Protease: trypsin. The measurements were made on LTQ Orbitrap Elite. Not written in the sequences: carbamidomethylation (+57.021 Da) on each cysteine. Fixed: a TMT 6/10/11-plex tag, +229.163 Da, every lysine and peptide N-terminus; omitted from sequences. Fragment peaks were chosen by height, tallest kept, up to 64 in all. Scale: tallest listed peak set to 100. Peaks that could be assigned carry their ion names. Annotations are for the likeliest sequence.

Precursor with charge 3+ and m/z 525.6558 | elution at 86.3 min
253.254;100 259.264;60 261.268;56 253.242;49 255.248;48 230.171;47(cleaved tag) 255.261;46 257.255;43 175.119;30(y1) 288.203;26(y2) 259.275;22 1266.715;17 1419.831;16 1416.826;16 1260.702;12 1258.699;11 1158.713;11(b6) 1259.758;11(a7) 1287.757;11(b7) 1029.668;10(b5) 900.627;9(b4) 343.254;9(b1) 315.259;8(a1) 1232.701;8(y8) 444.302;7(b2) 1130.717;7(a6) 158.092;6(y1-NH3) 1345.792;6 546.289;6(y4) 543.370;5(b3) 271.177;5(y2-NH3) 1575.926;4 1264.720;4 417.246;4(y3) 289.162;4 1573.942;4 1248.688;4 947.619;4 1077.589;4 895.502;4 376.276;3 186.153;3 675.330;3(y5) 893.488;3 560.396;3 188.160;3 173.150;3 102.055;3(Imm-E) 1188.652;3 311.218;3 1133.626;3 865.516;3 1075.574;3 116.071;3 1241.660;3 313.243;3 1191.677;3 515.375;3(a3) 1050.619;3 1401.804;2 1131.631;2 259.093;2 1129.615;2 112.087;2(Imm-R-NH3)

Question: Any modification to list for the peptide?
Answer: No, none.

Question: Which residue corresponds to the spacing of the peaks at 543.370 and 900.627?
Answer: Gap: 357.257 | Match: lysine (K) with a TMT 6/10/11-plex tag | Residue mass: 357.258

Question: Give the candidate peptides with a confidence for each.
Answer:
#1 LTVKEEELR	0.99

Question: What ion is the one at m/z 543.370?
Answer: Ion b3 is the peak at m/z 543.370: the first 3 residues (LTV), charge 1+.

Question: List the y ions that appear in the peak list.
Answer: y1, y2, y3, y4, y5 and y8.

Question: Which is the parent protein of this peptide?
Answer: Myosin heavy chain (MGAL_10B062845, A0A8B6EPW8), residues 379 to 387.